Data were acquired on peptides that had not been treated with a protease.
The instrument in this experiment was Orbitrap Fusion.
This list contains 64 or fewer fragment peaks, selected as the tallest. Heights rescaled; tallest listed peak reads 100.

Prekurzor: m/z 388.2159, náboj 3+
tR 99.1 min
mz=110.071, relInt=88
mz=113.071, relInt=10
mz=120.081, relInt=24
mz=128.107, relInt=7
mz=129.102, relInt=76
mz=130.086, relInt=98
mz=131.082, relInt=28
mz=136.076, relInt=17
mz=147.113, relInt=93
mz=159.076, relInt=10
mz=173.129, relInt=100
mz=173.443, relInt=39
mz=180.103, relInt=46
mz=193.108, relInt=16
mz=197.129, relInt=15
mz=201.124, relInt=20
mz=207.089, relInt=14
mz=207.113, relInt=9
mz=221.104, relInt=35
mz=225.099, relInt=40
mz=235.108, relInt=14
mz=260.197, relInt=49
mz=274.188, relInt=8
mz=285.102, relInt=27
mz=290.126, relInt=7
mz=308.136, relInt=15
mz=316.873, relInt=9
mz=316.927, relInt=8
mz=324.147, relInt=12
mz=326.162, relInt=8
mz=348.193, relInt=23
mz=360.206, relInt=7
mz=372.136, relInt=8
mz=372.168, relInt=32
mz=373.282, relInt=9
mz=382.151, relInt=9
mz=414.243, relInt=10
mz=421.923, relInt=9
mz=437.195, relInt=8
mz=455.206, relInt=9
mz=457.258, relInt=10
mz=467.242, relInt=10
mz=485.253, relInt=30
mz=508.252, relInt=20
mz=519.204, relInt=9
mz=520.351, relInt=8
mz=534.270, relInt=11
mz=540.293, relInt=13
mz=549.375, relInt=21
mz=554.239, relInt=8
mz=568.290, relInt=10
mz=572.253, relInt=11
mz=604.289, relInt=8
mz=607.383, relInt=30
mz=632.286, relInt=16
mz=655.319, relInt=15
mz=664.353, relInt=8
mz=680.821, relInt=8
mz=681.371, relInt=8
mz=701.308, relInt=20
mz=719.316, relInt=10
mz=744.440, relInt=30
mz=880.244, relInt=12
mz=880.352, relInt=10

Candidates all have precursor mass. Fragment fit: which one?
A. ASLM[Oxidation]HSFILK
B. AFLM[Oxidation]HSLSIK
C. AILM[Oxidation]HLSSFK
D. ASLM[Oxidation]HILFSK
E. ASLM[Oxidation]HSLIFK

Answer: A
b and y ions matched in the spectrum: 7 for A, 2 for B, 2 for C, 4 for D and 5 for E.

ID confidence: 99%
Explained peaks: immonium H (110.07), immonium F (120.08), y1-H2O (129.10), y1-NH3 (130.09), a2 (131.08), y1 (147.11), b2 (159.08), y2 (260.20), SFI internal (348.19), M[Oxidation]HS internal (372.14), HSF internal (372.17), y3 (373.28), HSFI internal (485.25), M[Oxidation]HSF internal (519.20), y4 (520.35), y5 (607.38), y6 (744.44)